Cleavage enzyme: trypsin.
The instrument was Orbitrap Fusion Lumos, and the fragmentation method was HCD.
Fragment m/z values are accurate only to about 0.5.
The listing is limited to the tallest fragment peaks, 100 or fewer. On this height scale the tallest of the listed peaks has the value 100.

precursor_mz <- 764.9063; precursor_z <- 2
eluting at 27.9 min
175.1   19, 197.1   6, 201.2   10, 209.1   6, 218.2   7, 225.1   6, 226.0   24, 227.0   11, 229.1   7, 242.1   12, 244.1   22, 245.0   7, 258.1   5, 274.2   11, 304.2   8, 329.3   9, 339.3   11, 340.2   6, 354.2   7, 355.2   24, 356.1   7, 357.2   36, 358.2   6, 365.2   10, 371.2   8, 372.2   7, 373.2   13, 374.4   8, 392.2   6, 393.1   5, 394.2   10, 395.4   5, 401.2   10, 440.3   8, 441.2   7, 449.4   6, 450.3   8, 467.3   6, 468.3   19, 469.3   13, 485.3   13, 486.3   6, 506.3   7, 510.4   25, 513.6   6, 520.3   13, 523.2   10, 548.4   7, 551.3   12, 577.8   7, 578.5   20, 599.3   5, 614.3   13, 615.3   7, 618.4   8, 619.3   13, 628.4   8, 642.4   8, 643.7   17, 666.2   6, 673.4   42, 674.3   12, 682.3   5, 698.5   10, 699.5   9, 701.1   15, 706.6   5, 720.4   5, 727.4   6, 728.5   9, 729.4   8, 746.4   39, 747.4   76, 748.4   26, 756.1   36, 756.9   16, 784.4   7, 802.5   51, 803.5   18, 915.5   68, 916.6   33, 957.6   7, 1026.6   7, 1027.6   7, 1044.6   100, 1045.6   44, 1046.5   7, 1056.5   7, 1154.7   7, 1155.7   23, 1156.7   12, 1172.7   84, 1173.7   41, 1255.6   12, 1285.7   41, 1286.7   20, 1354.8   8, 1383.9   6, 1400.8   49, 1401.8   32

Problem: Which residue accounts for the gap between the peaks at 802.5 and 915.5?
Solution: The gap comes to 113.0. The residue that fits is leucine or isoleucine (L/I), residue mass 113.1.

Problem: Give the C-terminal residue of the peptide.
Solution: The residue is arginine (R).

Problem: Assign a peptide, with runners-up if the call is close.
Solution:
  KDIQEIEYHVVR [high, 99%]

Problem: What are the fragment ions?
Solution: y1 = 175.1; b2 = 244.1; y2 = 274.2; a3 = 329.3; b3-18 = 339.3; b3 = 357.2; b3+i = 358.2; y3 = 373.2; b4-18 = 467.3; b4-17 = 468.3; b4 = 485.3; y4 = 510.4; b5 = 614.3; y10^2 = 643.7; y5 = 673.4; y5+i = 674.3; y11^2 = 701.1; b6 = 727.4; prec-18^2 = 756.1; y6-18 = 784.4; y6 = 802.5; y6+i = 803.5; y7 = 915.5; y7+i = 916.6; y8-18 = 1026.6; y8-17 = 1027.6; y8 = 1044.6; y8+i = 1045.6; y9-18 = 1154.7; y9 = 1172.7; y9+i = 1173.7; b10 = 1255.6; y10 = 1285.7; y10+i = 1286.7; b11 = 1354.8; y11 = 1400.8; y11+i = 1401.8

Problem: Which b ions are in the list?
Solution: b2, b3, b4, b5, b6, b10 and b11.

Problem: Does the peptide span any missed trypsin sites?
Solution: The enzyme failed to cut after K1, giving a count of 1.